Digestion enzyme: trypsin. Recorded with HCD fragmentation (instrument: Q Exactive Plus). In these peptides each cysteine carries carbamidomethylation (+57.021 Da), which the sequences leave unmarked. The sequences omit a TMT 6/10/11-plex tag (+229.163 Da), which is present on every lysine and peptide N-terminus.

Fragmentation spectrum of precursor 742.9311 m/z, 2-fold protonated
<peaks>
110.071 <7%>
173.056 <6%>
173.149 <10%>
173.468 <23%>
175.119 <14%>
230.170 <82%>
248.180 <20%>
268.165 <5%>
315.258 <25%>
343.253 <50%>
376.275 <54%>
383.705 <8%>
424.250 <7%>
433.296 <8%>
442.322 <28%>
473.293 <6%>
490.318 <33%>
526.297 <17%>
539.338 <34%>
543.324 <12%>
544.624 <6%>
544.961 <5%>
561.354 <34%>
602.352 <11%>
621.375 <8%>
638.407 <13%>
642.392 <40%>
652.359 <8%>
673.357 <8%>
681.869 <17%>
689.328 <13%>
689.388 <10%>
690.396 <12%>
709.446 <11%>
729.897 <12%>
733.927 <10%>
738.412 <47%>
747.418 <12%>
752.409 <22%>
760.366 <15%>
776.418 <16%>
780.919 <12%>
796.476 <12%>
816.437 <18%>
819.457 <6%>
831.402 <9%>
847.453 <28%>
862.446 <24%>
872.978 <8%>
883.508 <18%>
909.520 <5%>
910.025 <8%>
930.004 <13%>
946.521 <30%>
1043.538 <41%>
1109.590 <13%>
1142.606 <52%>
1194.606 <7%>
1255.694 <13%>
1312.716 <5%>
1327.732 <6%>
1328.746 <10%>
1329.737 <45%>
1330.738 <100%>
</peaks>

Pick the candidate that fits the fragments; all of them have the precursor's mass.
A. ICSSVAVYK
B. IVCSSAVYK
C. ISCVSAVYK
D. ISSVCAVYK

Best fit: B

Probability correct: 99%
Explained peaks:
230.170 tag ion
315.258 a1
343.253 b1
376.275 y1
442.322 b2
539.338 y2
602.352 b3
621.375 y3-NH3
638.407 y3
689.388 b4
709.446 y4
733.927 parent-H2O++
776.418 b5
796.476 y5
819.457 a6
847.453 b6
883.508 y6
946.521 b7
1043.538 y7
1109.590 b8
1142.606 y8